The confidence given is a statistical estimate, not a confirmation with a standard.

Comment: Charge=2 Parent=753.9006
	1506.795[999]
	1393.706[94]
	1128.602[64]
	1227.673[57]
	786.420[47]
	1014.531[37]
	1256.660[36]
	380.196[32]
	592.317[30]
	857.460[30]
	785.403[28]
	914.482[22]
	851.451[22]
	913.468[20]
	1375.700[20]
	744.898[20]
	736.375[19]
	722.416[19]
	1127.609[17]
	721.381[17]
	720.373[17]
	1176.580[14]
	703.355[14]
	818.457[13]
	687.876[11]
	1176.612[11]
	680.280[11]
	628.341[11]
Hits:
1. LHELYEK(+86.04)VFSR - weak
Neutral mass: 1505.787 Da
Fragment ions: 380.196 (b(3)) | 722.416 (y(5)) | 744.898 (p-H2O++) | 851.451 (y(6)) | 1014.531 (y(7)) | 1127.609 (y(8)) | 1256.660 (y(9)) | 1375.700 (y(10)-H2O) | 1393.706 (y(10)) | 1506.795 (p)

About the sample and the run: The sample was obtained from Mus musculus. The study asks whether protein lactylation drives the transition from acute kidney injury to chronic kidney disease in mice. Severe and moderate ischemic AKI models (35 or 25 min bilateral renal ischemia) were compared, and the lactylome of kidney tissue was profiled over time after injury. Recorded for this sample: material: kidney. The peptides result from digestion with trypsin. Acquisition instrument: timsTOF Pro. These are deconvoluted peaks, so an ion of higher charge, the precursor included, can appear at its 1+ m/z.